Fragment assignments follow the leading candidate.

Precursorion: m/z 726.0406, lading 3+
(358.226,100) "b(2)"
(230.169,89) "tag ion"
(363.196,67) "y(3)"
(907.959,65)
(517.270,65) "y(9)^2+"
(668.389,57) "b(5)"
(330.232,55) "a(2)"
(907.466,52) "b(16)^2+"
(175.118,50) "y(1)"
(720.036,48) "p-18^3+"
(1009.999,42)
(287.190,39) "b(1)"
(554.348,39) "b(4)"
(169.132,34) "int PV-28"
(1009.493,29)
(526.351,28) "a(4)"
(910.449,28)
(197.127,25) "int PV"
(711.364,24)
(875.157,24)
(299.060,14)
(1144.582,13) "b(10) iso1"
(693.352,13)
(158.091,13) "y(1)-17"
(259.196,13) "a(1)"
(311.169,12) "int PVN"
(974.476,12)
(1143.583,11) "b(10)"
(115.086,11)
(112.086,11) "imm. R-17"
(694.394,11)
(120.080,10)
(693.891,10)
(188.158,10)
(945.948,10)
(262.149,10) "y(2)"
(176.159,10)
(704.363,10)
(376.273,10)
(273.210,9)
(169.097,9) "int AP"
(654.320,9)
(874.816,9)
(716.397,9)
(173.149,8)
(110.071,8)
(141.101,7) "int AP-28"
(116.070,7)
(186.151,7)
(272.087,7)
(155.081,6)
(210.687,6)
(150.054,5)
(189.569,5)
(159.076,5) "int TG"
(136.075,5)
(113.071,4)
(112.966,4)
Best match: (tmt)-GAPVNVSSSDLTGRQDTSR
Assignment confidence: 0.90
Calculated monoisotopic mass: 2175.1083 Da
Mass error: -3.8 ppm
Share of listed intensity explained: 65%
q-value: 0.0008
Order not shown by the fragments: P3-V4, V6-D10, L11-D16

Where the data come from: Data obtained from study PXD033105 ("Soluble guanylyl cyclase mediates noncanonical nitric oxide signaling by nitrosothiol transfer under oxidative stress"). Organisms in this study: Mus musculus and Rattus norvegicus. Proteins were cut into peptides with trypsin. These spectra were measured on Q Exactive HF.